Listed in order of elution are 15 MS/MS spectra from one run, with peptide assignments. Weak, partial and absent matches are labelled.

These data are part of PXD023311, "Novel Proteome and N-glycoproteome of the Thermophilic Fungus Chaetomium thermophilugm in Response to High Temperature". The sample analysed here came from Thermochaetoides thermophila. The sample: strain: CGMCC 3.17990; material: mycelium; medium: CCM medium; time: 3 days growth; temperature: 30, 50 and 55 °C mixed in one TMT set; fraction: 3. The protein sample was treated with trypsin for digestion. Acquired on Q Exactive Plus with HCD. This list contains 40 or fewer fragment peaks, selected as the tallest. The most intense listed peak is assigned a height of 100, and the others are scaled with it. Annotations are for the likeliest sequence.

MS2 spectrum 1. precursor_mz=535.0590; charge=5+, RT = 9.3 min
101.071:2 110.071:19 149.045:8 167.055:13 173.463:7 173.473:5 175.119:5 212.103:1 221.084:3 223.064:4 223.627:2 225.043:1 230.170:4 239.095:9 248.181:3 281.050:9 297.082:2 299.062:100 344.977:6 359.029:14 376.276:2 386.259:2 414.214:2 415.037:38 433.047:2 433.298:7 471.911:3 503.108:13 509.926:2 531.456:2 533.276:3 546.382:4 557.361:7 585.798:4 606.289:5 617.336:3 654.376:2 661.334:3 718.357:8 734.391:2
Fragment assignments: 175.119 = y1 +R; 223.627 = y3^2 +RD; 585.798 = y11^2; 471.911 = y13^3 +SR; 509.926 = y14^3 +N; 606.289 = y17^3 +SSN[+0.9840]; 533.276 = b3 +[+229.1629]-ESS; 661.334 = b5 +AG; 718.357 = b6 +G; 531.456 = p-H2O^5; 110.071 = imm(H); 230.170 = tag ion
Best candidate: [+229.1629]-ESSAGGHSSN[+0.9840]NSRPISPSAGDRDR
P(correct): 30%
Not ruled out: [+229.1629]-ESSAGGHSSNN[+0.9840]SRPISPSAGDRDR, probability 25%; [+229.1629]-ESSAGGHSSNNSRPISPSAGDRDR picked at isotope +1, probability 25%

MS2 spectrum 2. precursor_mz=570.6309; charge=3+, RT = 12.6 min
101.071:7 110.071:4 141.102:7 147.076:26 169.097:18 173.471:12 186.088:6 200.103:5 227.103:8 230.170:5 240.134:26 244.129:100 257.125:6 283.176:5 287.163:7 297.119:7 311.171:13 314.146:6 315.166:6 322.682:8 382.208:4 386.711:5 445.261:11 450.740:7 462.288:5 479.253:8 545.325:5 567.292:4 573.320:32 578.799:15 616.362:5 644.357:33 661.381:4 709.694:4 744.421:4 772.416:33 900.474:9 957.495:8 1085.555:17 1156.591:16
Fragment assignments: 147.076 = y1 +Q; 244.129 = y2 +P; 315.166 = y3 +A; 445.261 = b2 +[+229.1629]-SQ; 573.320 = b3 +Q; 644.357 = b4 +A; 772.416 = b5 +Q; 900.474 = b6 +Q; 957.495 = b7 +G; 1085.555 = b8 +Q; 1156.591 = b9 +A; 227.103 = y2-NH3; 545.325 = a3; 616.362 = a4; 744.421 = a5; 141.102 = AP-CO internal; 169.097 = AP internal; 186.088 = QG internal; 200.103 = QA internal; 240.134 = APA internal; 257.125 = QQ internal; 311.171 = APAA internal; 314.146 = QQG internal; 101.071 = imm(Q); 230.170 = tag ion
Best candidate: [+229.1629]-SQQAQQGQAPAAAPQ
P(correct): 99%
Calculated monoisotopic mass: 1708.8696 Da | Protein: Polyadenylate-binding protein (CTHT_0042990, G0SAP2) | Residues: 745-759 | Order taken from the database: S1-Q2, P10-A12

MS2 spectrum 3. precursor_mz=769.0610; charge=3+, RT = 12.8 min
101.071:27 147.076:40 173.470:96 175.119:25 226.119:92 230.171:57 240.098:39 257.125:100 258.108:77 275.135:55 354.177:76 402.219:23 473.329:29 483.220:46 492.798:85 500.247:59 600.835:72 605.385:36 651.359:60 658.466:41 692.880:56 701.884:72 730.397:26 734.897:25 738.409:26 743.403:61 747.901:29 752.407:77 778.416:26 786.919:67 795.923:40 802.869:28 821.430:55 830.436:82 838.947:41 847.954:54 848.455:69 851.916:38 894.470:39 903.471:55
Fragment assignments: 147.076 = y1 +Q; 275.135 = y2 +Q; 500.247 = y4 +PQ; 658.466 = b2 +[+229.1629]-AK[+229.1629]; 492.798 = b5^2 +PND; 600.835 = b7^2 +SE; 651.359 = b8^2 +T; 701.884 = b9^2 +T; 752.407 = b10^2 +T; 795.923 = b11^2 +S; 903.471 = b13^2 +SQ; 257.125 = y2-H2O; 258.108 = y2-NH3; 483.220 = y4-NH3; 692.880 = b9-H2O^2; 743.403 = b10-H2O^2; 786.919 = b11-H2O^2; 830.436 = b12-H2O^2; 894.470 = b13-H2O^2; 226.119 = QP internal; 354.177 = QPQ internal; 101.071 = imm(Q); 230.171 = tag ion
Best candidate: [+229.1629]-AK[+229.1629]PNDSETTTSSQPQQQ
P(correct): 99%
Calculated monoisotopic mass: 2304.1599 Da | Protein: Mitochondrial respiratory chain complexes assembly protein rca1-like protein (CTHT_0029080, G0S820) | Residues: 170-186 | Order taken from the database: A1-K2, P3-D5, S6-E7, S12-Q13, P14-Q15

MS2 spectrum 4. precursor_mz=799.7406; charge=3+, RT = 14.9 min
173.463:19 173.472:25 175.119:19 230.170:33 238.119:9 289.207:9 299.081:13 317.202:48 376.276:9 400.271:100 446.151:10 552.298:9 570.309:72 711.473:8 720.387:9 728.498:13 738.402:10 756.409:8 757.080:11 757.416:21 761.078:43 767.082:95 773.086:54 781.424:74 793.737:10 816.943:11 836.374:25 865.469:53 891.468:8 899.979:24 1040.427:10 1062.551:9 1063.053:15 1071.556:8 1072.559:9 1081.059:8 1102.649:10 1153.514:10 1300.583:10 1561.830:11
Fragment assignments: 175.119 = y1 +R; 728.498 = y4 +PVK[+229.1629]; 400.271 = y5^2 +A; 1102.649 = y8 +STD; 1561.830 = y13; 781.424 = y13^2; 816.943 = y14^2 +A; 865.469 = y15^2 +P; 317.202 = b1 +[+229.1629]-S; 836.374 = b6; 711.473 = y4-NH3; 899.979 = y16-H3PO4^2; 570.309 = b4-H3PO4; 738.402 = b6-H3PO4; 289.207 = a1; 767.082 = p-H3PO4^3; 793.737 = p-H2O^3; 230.170 = tag ion
Best candidate: [+229.1629]-SPSS[+79.9663]PAPSSSTSTDAPVK[+229.1629]R
P(correct): 95%
Calculated monoisotopic mass: 2396.1990 Da | Protein: Uncharacterized protein (CTHT_0013260, G0S1E0) | Residues: 7-25 | Order taken from the database: P2-S4, P7-T11, S12-D14, P16-K18

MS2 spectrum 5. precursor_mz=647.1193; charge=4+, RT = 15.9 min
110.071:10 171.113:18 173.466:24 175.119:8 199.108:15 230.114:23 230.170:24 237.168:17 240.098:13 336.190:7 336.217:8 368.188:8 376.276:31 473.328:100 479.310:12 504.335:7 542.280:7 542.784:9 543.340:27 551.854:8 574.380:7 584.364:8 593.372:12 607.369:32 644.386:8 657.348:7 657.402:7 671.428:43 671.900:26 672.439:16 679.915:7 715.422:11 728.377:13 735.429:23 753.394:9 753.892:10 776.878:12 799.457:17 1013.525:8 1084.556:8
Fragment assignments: 376.276 = y1 +K[+229.1629]; 473.328 = y2 +P; 237.168 = y2^2; 574.380 = y3 +T; 671.428 = y4 +P; 336.217 = y4^2; 479.310 = b4^2; 543.340 = b5^2 +Q; 607.369 = b6^2 +Q; 735.429 = b8^2 +QQ; 799.457 = b9^2 +Q; 171.113 = TP-CO internal; 199.108 = TP internal; 230.114 = QT internal; 230.170 = tag ion
Best candidate: [+229.1629]-K[+229.1629]LEQQQQQQTN[+0.9840]TPTPK[+229.1629]
P(correct): 50%
Not ruled out: [+229.1629]-K[+229.1629]LEQQQQQQTNTPTPK[+229.1629] picked at isotope +1, probability 40%
Protein: Putative transcription elongation factor (CTHT_0060860, G0SF55) | Residues: 92-107

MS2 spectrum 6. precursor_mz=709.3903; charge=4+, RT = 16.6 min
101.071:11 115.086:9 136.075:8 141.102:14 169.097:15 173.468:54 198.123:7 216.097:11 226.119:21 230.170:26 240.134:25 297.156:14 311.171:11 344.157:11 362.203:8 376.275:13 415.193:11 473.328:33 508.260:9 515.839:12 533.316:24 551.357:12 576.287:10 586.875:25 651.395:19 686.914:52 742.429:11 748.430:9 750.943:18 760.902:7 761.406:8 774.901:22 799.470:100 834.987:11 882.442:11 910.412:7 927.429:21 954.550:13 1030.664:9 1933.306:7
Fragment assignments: 376.275 = y1 +K[+229.1629]; 473.328 = y2 +P; 1030.664 = y5 +AEK[+229.1629]; 515.839 = y5^2; 551.357 = y6^2 +A; 586.875 = y7^2 +A; 651.395 = y8^2 +E; 686.914 = y9^2 +A; 750.943 = y10^2 +Q; 799.470 = y11^2 +P; 533.316 = y11^3; 834.987 = y12^2 +A; 954.550 = y15^2 +PAA; 216.097 = b2 +SQ; 344.157 = b3 +Q; 415.193 = b4 +A; 927.429 = b9; 742.429 = y10-NH3^2; 141.102 = AP-CO internal; 169.097 = AP internal; 198.123 = PQ-CO internal; 226.119 = PQ internal; 240.134 = APA internal; 297.156 = QAP internal; 311.171 = APAA internal; 101.071 = imm(Q); 230.170 = tag ion
Best candidate: SQQAQQGQAPAAAPQAEAAAEK[+229.1629]PK[+229.1629]
P(correct): 99%
Calculated monoisotopic mass: 2833.5088 Da | Protein: Polyadenylate-binding protein (CTHT_0042990, G0SAP2) | Residues: 745-768 | Order taken from the database: S1-Q2, Q5-A9, P10-A12, A20-K22

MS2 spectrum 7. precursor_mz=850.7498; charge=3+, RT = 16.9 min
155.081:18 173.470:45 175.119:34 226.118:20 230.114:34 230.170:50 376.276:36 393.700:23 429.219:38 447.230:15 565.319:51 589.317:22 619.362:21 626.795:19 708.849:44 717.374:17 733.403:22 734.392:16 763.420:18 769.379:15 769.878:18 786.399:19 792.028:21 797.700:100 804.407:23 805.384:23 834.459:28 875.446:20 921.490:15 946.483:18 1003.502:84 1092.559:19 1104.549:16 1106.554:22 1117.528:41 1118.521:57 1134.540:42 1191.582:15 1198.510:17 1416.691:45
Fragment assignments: 376.276 = y1 +K[+229.1629]; 619.362 = y3 +QD; 734.392 = y4 +N[+0.9840]; 1104.549 = y8; 1191.582 = y9 +S; 1416.691 = y12 +PGA; 708.849 = y12^2; 589.317 = b5; 717.374 = b7 +AG; 804.407 = b8 +S; 875.446 = b9 +A; 946.483 = b10 +A; 1003.502 = b11 +G; 1134.540 = b12 +M; 786.399 = b8-H2O; 1106.554 = a12; 226.118 = PGA internal; 230.114 = SAA internal; 230.170 = tag ion
Best candidate: [+229.1629]-GGSSAAGSAAGMPGASGNAQN[+0.9840]QDK[+229.1629]
P(correct): 55%
Not ruled out: [+229.1629]-GGSSAAGSAAGMPGASGN[+0.9840]AQNQDK[+229.1629], probability 30%; [+229.1629]-GGSSAAGSAAGMPGASGNAQ[+0.9840]NQDK[+229.1629], probability 10%
Protein: Sm domain-containing protein (CTHT_0011670, G0S0Y4) | Residues: 31-54

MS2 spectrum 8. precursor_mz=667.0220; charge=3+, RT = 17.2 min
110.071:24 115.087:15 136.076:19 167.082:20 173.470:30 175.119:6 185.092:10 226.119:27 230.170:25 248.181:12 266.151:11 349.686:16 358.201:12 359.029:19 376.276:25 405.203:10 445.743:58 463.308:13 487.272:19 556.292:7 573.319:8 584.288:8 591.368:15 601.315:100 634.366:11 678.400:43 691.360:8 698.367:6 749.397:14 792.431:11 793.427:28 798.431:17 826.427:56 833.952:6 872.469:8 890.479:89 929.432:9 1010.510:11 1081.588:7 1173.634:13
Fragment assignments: 376.276 = y1 +K[+229.1629]; 463.308 = y2 +S; 591.368 = y3 +Q; 678.400 = y4 +S; 793.427 = y5 +N[+0.9840]; 890.479 = y6 +P; 445.743 = y6^2; 1173.634 = y9 +PSV; 487.272 = b3 +[+229.1629]-AGE; 601.315 = b4 +N; 698.367 = b5 +P; 826.427 = b6 +Q; 1010.510 = b8 +PS; 872.469 = y6-H2O; 691.360 = y11-NH3^2; 584.288 = b4-NH3; 573.319 = a4; 798.431 = a6; 167.082 = PS-H2O internal; 185.092 = PS internal; 226.119 = PQ internal; 230.170 = tag ion
Best candidate: [+229.1629]-AGENPQPSVPN[+0.9840]SQSK[+229.1629]
P(correct): 99%
Calculated monoisotopic mass: 1998.0424 Da | Protein: Uracil catabolism protein (CTHT_0027580, G0S764) | Residues: 13-27 | Order taken from the database: A1-E3, P7-S8

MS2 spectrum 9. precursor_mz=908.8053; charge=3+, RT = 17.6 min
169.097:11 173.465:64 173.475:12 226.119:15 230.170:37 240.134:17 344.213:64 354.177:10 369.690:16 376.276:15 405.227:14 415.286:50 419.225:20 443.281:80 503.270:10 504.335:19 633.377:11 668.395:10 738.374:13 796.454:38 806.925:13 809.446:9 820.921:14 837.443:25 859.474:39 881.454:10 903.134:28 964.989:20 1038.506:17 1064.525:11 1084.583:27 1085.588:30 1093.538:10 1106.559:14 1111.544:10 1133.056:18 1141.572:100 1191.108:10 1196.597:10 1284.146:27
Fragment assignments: 376.276 = y1 +K[+229.1629]; 504.335 = y2 +Q; 633.377 = y3 +E; 881.454 = y5 +PE[+21.9819]; 1106.559 = y7 +PQ; 964.989 = y15^2; 1064.525 = y17^2 +AQ; 1141.572 = y19^2 +PG; 1191.108 = y20^2 +V; 344.213 = b1 +[+229.1629]-N; 443.281 = b2 +V; 668.395 = b5 +PGA; 796.454 = b6 +Q; 1133.056 = y19-NH3^2; 415.286 = a2; 903.134 = p-NH3^3; 169.097 = PA internal; 226.119 = QP internal; 240.134 = PAA internal; 354.177 = QQP internal; 230.170 = tag ion
Best candidate: [+229.1629]-NVPGAQPAAAQQQQPQPEEQK[+229.1629] with a sodium ion in place of a proton (+21.982 Da) (unlocalised)
P(correct): 90%
Protein: Dolichyl-phosphate-mannose--protein mannosyltransferase (CTHT_0008630, G0S039) | Residues: 23-43

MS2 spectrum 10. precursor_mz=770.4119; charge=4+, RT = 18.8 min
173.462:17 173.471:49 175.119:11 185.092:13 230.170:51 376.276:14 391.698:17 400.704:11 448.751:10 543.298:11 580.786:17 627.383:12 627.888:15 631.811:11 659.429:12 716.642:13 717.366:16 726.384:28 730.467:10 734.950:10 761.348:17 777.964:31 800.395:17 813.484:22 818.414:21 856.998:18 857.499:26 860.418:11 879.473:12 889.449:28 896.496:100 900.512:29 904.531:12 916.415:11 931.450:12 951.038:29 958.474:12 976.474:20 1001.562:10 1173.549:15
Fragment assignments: 175.119 = y1 +R; 896.496 = y8; 448.751 = y8^2; 627.383 = y9^2 +K[+229.1629]; 777.964 = y12^2 +STL; 813.484 = y13^2 +A; 856.998 = y14^2 +S; 900.512 = y15^2 +S; 951.038 = y16^2 +T; 1001.562 = y17^2 +T; 543.298 = b3 +[+229.1629]-PSE; 717.366 = b5 +SS; 818.414 = b6 +T; 889.449 = b7 +A; 976.474 = b8 +S; 879.473 = y8-NH3; 800.395 = b6-H2O; 958.474 = b8-H2O; 659.429 = STLK[+229.1629] internal; 230.170 = tag ion; 627.888 = y9^2 13C; 857.499 = y14^2 13C
Best candidate: [+229.1629]-PSESSTASTTTSSASTLK[+229.1629]PPVTQAQR
P(correct): 99%
Calculated monoisotopic mass: 3077.6246 Da | Protein: Putative rab guanyl-nucleotide exchange factor (CTHT_0000130, G0RXR6) | Residues: 107-132 | Order taken from the database: P1-E3, S15-L17, P19-Q25

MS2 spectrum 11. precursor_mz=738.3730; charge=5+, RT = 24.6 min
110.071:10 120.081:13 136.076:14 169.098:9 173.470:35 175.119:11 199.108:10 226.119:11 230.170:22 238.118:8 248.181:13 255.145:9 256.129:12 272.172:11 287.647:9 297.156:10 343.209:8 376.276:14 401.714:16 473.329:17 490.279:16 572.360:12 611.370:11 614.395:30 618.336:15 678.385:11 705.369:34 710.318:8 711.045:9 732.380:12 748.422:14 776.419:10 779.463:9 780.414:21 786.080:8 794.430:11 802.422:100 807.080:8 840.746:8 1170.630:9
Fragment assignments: 175.119 = y1 +R; 794.430 = b5; 776.419 = b5-H2O; 136.076 = imm(Y); 230.170 = tag ion
Best candidate: [+229.1629]-YQTATVPAQPTPGQQPTMQNISSATQSAQAAQR picked at isotope +1
P(correct): 30%
Not ruled out: [+229.1629]-M[+15.9949]YSESYGGVNVEEFARRLWGDVYFNPK[+229.1629], probability 15%; [+229.1629]-YQTATVPAQPTPGQQPTMQN[+0.9840]ISSATQSAQAAQR, probability 10%

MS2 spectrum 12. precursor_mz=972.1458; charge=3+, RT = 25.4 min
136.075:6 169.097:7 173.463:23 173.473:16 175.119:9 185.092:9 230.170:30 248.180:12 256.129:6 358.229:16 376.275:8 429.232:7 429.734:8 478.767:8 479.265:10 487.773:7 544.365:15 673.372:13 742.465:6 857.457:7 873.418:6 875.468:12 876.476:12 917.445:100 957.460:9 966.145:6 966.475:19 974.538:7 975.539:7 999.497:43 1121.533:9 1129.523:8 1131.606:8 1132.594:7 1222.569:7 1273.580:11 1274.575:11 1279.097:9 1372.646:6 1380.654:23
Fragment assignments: none made
Best candidate: not identified

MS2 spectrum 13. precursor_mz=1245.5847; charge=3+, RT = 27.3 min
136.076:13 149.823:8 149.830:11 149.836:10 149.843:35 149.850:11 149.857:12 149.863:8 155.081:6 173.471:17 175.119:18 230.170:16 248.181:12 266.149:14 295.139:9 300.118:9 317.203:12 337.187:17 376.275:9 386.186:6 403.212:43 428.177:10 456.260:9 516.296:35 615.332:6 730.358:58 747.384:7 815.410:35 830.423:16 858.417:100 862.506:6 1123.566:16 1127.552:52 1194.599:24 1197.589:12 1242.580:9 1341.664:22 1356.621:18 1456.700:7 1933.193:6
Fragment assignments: 175.119 = y1 +R; 403.212 = y3 +PM; 516.296 = y4 +I; 815.410 = y7 +PSD; 1127.552 = y10 +PTN; 1242.580 = y11 +D; 1356.621 = y12 +N; 317.203 = b1 +[+229.1629]-S; 615.332 = b4 +PSN; 730.358 = b5 +D; 858.417 = b6 +Q; 1123.566 = b9 +PPA; 1194.599 = b10 +A; 1341.664 = b11 +F; 386.186 = y3-NH3; 830.423 = a6; 266.149 = PPA internal; 300.118 = PSD internal; 337.187 = PPAA internal; 428.177 = PSDQ internal; 136.076 = imm(Y); 230.170 = tag ion
Best candidate: [+229.1629]-SPSNDQPPAAFPSDQGSTTYVNDPTNPSDIPMR picked at isotope +2
P(correct): 85%
Calculated monoisotopic mass: 3731.7212 Da | Protein: PH-response regulator protein palI/RIM9 (CTHT_0012140, G0S129) | Residues: 254-286 | Order taken from the database: P2-N4, P7-A9, P12-V21, P24-N26, P27-D29, P31-M32

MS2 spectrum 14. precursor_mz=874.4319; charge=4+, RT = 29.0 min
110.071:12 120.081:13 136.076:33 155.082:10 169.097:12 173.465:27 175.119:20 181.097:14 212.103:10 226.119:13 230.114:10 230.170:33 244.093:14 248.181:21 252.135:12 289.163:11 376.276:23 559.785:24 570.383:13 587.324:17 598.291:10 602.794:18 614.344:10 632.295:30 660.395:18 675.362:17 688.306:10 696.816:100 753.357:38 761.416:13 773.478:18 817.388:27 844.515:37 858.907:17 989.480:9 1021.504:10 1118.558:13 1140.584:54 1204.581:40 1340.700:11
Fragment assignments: 175.119 = y1 +R; 675.362 = y6; 1204.581 = y11; 602.794 = y11^2; 632.295 = b10^2; 696.816 = b11^2 +E; 753.357 = b12^2 +I; 817.388 = b13^2 +Q; 1140.584 = y11-CH4SO; 1340.700 = y13-CH4SO; 688.306 = b11-NH3^2; 858.907 = b14-H2O^2; 110.071 = imm(H); 230.170 = tag ion
Best candidate: [+229.1629]-GPPTHDENGEEIQTQNISIPADM[+15.9949]VGC[+57.0215]IIGR picked at isotope +1
P(correct): 55%

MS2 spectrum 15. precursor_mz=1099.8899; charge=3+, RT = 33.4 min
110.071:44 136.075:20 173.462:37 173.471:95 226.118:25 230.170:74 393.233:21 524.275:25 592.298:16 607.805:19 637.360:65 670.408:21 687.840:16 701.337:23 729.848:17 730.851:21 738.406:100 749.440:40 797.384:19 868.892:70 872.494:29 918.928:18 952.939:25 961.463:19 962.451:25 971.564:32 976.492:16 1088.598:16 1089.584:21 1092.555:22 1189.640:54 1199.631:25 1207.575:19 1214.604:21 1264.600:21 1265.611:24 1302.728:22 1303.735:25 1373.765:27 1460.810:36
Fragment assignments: 749.440 = y6; 670.408 = b5; 1214.604 = b9; 607.805 = b9^2; 1265.611 = b21-NH3^2; 110.071 = imm(H); 136.075 = imm(Y); 230.170 = tag ion
Best candidate: [+229.1629]-NGVAVHEYN[+0.9840]PGDELNFLGYLNGTGTGK[+229.1629] picked at isotope +2
P(correct): 50%
Not ruled out: [+229.1629]-TIIEWSYSLLDSPISQEGAQGNRSFNR, probability 10%; [+229.1629]-N[+0.9840]GVAVHEYNPGDELNFLGYLNGTGTGK[+229.1629] picked at isotope +2, probability 5%